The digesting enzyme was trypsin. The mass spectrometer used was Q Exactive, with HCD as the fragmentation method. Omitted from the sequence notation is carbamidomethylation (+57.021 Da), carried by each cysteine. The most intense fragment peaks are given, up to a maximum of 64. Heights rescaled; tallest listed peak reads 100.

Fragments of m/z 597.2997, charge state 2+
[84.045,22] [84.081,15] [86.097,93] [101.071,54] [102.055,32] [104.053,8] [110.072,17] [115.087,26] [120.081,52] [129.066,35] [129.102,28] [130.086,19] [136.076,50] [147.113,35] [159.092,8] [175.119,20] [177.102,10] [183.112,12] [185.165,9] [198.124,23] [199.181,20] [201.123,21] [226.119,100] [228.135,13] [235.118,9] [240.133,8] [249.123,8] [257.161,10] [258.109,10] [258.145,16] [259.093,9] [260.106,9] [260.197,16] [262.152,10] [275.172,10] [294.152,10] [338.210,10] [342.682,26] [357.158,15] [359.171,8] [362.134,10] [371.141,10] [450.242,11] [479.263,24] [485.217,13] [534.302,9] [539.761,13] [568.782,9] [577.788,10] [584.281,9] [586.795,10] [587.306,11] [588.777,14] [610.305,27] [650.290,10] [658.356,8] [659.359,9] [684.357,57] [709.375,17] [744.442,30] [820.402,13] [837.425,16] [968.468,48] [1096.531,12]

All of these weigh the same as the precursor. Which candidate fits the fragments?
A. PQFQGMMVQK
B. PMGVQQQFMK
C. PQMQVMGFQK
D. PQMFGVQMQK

Choice C, PQMQVMGFQK.

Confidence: good
Peak labels: 147.11 is y1; 275.17 is y2; 479.26 is y4; 610.31 is y5; 709.38 is y6; 837.43 is y7; 968.47 is y8; 1096.53 is y9; 226.12 is b2; 357.16 is b3; 485.22 is b4; 584.28 is b5; 129.10 is y1-H2O; 130.09 is y1-NH3; 257.16 is y2-H2O; 258.15 is y2-NH3; 820.40 is y7-NH3; 198.12 is a2; 588.78 is prec-NH3 2+; 84.05 is imm Q-NH3; 84.08 is imm K-NH3; 101.07 is imm Q; 104.05 is imm M; 120.08 is imm F